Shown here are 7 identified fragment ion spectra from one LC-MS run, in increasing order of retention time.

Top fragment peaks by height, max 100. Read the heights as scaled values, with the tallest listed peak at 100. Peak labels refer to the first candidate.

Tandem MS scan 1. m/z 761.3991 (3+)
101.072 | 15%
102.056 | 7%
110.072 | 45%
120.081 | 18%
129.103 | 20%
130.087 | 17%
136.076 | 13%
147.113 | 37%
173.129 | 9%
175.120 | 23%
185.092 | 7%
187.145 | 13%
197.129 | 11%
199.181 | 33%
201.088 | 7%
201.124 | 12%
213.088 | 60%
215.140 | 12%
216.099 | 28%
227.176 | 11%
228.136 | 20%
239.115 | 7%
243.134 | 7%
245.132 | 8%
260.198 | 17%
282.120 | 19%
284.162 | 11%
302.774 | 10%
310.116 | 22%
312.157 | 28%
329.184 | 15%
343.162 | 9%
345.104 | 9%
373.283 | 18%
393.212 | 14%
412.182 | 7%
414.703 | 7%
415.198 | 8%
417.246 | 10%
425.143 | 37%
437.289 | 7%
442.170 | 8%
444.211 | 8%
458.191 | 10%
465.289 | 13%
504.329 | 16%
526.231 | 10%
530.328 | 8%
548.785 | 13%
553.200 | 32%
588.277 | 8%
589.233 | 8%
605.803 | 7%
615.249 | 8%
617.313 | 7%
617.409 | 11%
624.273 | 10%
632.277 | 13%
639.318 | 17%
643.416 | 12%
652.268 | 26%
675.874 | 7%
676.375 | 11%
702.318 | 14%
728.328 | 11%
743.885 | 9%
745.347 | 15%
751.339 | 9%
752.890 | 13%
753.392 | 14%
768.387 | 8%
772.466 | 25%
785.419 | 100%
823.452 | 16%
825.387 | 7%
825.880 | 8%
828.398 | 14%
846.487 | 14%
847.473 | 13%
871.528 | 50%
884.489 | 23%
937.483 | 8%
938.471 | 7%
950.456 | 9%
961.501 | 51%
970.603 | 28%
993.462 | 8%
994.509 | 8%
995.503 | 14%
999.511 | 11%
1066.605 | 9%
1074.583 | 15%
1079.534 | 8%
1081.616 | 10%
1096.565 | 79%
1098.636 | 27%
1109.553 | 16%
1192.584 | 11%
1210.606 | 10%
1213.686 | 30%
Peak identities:
- immonium Q, 101.07
- immonium E, 102.06
- y1-H2O, 129.10
- y1-NH3, 130.09
- y1, 147.11
- b2, 216.10
- y2, 260.20
- b3-NH3, 312.16
- b3, 329.18
- internal NLD, 343.16
- y7++, 393.21
- internal PANE, 412.18
- b4, 444.21
- internal PANEN, 526.23
- y10++, 548.79
- b6-NH3, 615.25
- b6, 632.28
- b7-NH3, 728.33
- y7-NH3, 768.39
- y7, 785.42
- b8-H2O, 828.40
- y8, 884.49
- y9, 999.51
- y10-NH3, 1079.53
- y10, 1096.57
Top hit: TNLDGMITVQLPDVPANENIK - near certain, 99%

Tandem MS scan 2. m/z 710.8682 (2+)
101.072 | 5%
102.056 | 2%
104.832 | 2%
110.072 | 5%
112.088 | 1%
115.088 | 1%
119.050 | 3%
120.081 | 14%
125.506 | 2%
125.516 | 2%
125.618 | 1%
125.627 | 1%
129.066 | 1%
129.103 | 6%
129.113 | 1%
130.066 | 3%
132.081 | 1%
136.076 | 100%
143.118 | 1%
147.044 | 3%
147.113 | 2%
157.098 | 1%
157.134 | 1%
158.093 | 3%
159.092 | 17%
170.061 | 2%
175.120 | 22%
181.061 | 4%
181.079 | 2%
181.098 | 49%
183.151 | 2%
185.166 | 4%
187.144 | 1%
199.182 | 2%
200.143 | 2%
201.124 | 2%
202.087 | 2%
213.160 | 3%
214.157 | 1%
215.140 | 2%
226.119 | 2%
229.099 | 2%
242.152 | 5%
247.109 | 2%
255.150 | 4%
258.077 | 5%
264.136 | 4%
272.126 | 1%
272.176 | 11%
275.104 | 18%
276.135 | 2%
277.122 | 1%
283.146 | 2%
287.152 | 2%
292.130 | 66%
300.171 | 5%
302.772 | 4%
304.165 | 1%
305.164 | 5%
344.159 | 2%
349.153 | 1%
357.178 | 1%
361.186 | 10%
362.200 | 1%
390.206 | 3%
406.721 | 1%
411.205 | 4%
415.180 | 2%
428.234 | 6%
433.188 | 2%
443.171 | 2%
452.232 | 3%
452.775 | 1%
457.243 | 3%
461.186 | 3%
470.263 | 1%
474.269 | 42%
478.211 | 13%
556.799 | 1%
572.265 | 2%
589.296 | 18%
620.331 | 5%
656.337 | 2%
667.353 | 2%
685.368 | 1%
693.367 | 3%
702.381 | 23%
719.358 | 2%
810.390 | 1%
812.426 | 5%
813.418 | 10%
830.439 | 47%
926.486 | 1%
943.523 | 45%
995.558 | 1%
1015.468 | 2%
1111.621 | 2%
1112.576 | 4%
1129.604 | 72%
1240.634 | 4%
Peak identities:
- immonium Q, 101.07
- immonium E, 102.06
- immonium R-NH3, 112.09
- immonium R, 129.11
- immonium Y, 136.08
- y1-NH3, 158.09
- immonium W, 159.09
- y1, 175.12
- internal LQ-CO, 214.16
- internal LQ, 242.15
- a2, 264.14
- internal WL-CO, 272.18
- b2-NH3, 275.10
- b2, 292.13
- internal WL, 300.17
- y2, 304.17
- y3-NH3, 344.16
- internal QID, 357.18
- y3, 361.19
- y7-H2O++, 406.72
- internal QWL, 428.23
- y4-NH3, 457.24
- b3-NH3, 461.19
- internal LQID, 470.26
- y4, 474.27
- b3, 478.21
- y5-NH3, 572.27
- y5, 589.30
- y10-H2O++, 620.33
- y6, 702.38
- b5, 719.36
- y7-H2O, 812.43
- y7-NH3, 813.42
- y7, 830.44
- y8, 943.52
- y9-NH3, 1112.58
- y9, 1129.60
- y10-NH3, 1240.63
Top hit: YQWLQIDLGER - near certain, 99%

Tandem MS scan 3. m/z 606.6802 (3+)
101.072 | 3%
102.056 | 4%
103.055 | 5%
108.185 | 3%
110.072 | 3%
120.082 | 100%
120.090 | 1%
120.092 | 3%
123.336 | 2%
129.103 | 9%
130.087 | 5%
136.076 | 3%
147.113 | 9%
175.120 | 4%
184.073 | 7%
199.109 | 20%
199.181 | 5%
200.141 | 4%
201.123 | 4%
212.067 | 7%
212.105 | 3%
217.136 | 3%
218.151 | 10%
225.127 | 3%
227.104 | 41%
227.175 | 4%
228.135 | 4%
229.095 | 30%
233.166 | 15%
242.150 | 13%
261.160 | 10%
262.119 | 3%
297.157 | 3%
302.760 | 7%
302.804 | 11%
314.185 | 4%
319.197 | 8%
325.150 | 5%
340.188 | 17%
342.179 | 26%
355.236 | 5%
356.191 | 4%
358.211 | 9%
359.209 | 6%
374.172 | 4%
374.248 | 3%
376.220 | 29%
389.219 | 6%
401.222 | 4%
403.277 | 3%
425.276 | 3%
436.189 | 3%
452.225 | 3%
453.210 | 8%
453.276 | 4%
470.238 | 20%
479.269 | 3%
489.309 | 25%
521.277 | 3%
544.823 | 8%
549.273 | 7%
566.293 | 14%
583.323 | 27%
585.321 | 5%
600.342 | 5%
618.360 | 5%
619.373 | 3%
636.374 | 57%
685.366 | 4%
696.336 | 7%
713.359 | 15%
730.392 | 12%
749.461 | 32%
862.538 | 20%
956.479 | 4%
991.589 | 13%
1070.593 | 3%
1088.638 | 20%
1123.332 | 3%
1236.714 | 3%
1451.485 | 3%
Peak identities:
- immonium Q, 101.07
- immonium E, 102.06
- immonium F, 120.08
- y1-H2O, 129.10
- y1-NH3, 130.09
- y1, 147.11
- internal PE-CO, 199.11
- internal LL-CO, 199.18
- y2-H2O, 200.14
- y2-NH3, 201.12
- b2-NH3, 212.07
- y2, 218.15
- internal PE, 227.10
- internal LL, 227.18
- internal NL, 228.14
- b2, 229.10
- internal LF-CO, 233.17
- internal LQ, 242.15
- internal LF, 261.16
- a3, 314.19
- y3, 319.20
- b3-NH3, 325.15
- internal PEL, 340.19
- b3, 342.18
- internal LQL, 355.24
- y4-H2O, 358.21
- internal FPE, 374.17
- internal LLF, 374.25
- y4, 376.22
- internal QLF, 389.22
- b4-H2O, 452.23
- b4-NH3, 453.21
- internal PELL, 453.28
- b4, 470.24
- y5, 489.31
- y10++, 544.82
- b5-NH3, 566.29
- b5, 583.32
- internal PELLF, 600.34
- y11++, 618.36
- y6, 636.37
- b6-NH3, 713.36
- b6, 730.39
- y7, 749.46
- y8, 862.54
- b8, 956.48
- y9, 991.59
- y10, 1088.64
Top hit: NNLQLFPELLFLGTAK - near certain, 99%

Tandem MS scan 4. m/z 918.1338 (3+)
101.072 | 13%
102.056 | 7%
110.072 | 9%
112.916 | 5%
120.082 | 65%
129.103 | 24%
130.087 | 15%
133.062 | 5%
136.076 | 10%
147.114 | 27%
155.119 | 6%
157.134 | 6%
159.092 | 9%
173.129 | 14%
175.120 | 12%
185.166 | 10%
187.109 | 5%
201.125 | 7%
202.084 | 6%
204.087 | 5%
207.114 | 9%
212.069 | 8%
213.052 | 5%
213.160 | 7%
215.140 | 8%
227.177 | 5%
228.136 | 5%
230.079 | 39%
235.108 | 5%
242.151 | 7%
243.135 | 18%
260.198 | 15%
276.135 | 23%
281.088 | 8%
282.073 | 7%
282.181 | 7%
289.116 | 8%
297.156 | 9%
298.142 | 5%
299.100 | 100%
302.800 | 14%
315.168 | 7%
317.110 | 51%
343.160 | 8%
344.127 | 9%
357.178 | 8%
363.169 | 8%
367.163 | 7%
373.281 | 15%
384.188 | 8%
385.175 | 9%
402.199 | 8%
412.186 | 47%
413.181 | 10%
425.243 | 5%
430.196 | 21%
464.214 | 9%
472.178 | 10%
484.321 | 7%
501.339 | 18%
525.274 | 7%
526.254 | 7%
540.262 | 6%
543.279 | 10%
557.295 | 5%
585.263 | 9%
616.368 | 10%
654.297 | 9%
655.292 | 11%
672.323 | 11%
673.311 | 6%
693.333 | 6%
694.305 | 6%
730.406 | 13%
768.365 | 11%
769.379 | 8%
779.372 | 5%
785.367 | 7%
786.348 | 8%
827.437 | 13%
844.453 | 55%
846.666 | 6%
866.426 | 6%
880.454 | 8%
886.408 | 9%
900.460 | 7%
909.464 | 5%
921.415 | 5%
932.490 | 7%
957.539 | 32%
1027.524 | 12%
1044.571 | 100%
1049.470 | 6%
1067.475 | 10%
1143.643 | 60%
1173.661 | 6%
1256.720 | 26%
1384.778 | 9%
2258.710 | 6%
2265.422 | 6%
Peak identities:
- immonium Q, 101.07
- immonium E, 102.06
- immonium F, 120.08
- y1-H2O, 129.10
- y1-NH3, 130.09
- y1, 147.11
- internal SI-CO, 173.13
- internal IV-CO, 185.17
- internal VS, 187.11
- internal SI, 201.13
- a2, 202.08
- internal SF-CO, 207.11
- b2-H2O, 212.07
- b2-NH3, 213.05
- internal IV, 213.16
- internal LE-CO, 215.14
- internal IL, 227.18
- internal LN, 228.14
- b2, 230.08
- internal SF, 235.11
- internal QI, 242.15
- internal LE, 243.14
- y2, 260.20
- internal FQ, 276.14
- a3, 289.12
- internal NSI-H2O, 297.16
- b3-H2O, 299.10
- internal NSI, 315.17
- b3, 317.11
- internal DQL, 357.18
- internal SFQ, 363.17
- y3, 373.28
- a4, 402.20
- b4-H2O, 412.19
- b4, 430.20
- internal TSFQ, 464.21
- internal NNDQ, 472.18
- y4-NH3, 484.32
- y4, 501.34
- b5-H2O, 525.27
- b5-NH3, 526.25
- b5, 543.28
- y5, 616.37
- b6-NH3, 655.29
- b6, 672.32
- y6, 730.41
- b7-NH3, 786.35
- y7-NH3, 827.44
- y7, 844.45
- b8-H2O, 886.41
- y8, 957.54
- y9, 1044.57
- y10, 1143.64
- y11, 1256.72
- y12, 1384.78
Top hit: DNSILEMTETSFQIVSLNNDQLLK - near certain, 99%

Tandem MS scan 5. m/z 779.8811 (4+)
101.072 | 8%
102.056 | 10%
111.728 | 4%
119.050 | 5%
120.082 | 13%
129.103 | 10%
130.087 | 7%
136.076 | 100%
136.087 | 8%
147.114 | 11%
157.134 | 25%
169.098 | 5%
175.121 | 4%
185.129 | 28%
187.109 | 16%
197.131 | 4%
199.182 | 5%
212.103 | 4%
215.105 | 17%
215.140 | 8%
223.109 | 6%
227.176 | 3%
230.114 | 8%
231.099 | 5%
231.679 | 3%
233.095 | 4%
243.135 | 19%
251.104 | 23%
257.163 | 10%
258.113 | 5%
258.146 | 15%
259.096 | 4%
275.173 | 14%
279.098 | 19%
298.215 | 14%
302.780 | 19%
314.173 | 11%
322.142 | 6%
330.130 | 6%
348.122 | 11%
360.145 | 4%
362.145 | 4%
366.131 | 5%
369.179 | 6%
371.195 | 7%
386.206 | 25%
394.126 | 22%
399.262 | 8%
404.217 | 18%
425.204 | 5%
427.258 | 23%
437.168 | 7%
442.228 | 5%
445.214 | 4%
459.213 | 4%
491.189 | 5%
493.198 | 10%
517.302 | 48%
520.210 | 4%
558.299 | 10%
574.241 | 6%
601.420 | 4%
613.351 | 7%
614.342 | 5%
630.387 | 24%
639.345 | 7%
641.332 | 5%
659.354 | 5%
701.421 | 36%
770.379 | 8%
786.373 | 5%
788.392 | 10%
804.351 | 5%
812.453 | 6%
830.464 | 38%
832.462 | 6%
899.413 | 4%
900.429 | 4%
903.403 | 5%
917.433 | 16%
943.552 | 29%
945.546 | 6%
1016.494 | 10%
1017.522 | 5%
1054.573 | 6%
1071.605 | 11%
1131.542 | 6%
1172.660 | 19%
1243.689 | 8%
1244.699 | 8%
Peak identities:
- immonium Q, 101.07
- immonium E, 102.06
- y1-H2O, 129.10
- y1-NH3, 130.09
- immonium Y, 136.08
- y1, 147.11
- a2, 157.13
- b2, 185.13
- internal VD-CO, 187.11
- internal LL-CO, 199.18
- internal TQ-H2O, 212.10
- internal VD, 215.11
- internal LE-CO, 215.14
- internal SY-CO, 223.11
- internal LL, 227.18
- internal TQ, 230.11
- internal TE, 231.10
- internal MT, 233.10
- internal LE, 243.14
- internal SY, 251.10
- y2-H2O, 257.16
- y2-NH3, 258.15
- internal EE, 259.10
- y2, 275.17
- internal DY, 279.10
- b3, 298.22
- internal LEA, 314.17
- internal SYA, 322.14
- internal DVD, 330.13
- internal DSY-H2O, 348.12
- internal TEE, 360.15
- internal DSY, 366.13
- internal QLE, 371.20
- y3-H2O, 386.21
- internal DYD, 394.13
- a4, 399.26
- y3, 404.22
- b4, 427.26
- internal DSYA, 437.17
- internal TEEV, 459.21
- internal VDYD, 493.20
- y4, 517.30
- b5, 558.30
- y5, 630.39
- b6-H2O, 641.33
- b6, 659.35
- y6, 701.42
- b7-H2O, 770.38
- b7, 788.39
- y7-H2O, 812.45
- y7, 830.46
- b8-H2O, 899.41
- b8, 917.43
- y8, 943.55
- b9, 1016.49
- y9-NH3, 1054.57
- y9, 1071.61
- b10, 1131.54
- y10, 1172.66
- y11, 1243.69
- y11 isotope, 1244.70
Top hit: ALLEMTEEVDYDVDSYATQLEAILEQK - near certain, 99%

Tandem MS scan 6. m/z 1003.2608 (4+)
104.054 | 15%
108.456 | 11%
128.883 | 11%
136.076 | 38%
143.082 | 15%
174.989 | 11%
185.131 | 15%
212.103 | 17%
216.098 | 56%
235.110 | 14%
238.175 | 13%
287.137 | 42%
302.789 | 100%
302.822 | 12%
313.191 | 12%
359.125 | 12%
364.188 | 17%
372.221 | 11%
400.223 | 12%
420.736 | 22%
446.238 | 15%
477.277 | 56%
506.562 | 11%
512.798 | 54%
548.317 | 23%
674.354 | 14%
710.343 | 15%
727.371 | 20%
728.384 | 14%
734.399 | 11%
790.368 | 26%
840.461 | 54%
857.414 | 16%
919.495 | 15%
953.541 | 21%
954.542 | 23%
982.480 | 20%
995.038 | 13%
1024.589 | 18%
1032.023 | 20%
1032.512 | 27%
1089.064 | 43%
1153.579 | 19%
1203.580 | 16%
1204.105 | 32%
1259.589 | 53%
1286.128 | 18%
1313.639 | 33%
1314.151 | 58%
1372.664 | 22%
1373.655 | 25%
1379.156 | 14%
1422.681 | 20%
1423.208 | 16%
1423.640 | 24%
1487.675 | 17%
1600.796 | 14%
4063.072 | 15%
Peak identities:
- immonium M, 104.05
- immonium Y, 136.08
- internal AA, 143.08
- internal AI, 185.13
- b2, 216.10
- b3, 287.14
- internal SYL, 364.19
- b4, 400.22
- b7-NH3, 710.34
- b7, 727.37
- y6, 790.37
- b8, 840.46
- y14++, 857.41
- b9, 953.54
- b9 isotope, 954.54
- y16++, 982.48
- b10, 1024.59
- y17++, 1032.02
- y20++, 1203.58
- y10, 1259.59
- y22++, 1313.64
- y22++ isotope, 1314.15
- y11, 1372.66
- y23++, 1379.16
- y24++, 1422.68
- y12, 1487.68
- y13, 1600.80
Top hit: SQAIQQALIAAASMGYTEIVSYLLDLPEKDEEEVER - near certain, 99%

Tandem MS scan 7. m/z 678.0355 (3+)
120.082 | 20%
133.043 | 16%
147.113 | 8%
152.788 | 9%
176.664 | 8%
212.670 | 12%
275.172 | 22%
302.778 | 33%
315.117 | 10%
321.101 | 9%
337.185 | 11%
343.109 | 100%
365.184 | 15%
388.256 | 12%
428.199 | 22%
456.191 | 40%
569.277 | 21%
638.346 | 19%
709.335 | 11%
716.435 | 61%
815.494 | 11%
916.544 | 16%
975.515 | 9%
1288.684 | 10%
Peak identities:
- immonium F, 120.08
- immonium C(cam), 133.04
- y1, 147.11
- y3, 275.17
- a3, 315.12
- b3, 343.11
- y4, 388.26
- a4, 428.20
- b4, 456.19
- b5, 569.28
- b7-H2O, 709.34
- y8, 716.44
- y9, 815.49
- y10, 916.54
Top hit: [-17.0265]-QAC[+57.0215]ILASIFETVGSALLGAK - very likely, 90%

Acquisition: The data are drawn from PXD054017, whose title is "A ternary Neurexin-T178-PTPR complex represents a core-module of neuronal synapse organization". The study covers Mus musculus and Rattus norvegicus. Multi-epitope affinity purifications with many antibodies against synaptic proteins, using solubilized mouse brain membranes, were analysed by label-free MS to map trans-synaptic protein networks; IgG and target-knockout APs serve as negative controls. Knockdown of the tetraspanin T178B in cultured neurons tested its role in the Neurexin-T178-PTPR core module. The peptides come from proteins digested with trypsin. For these spectra the fragmentation method was HCD.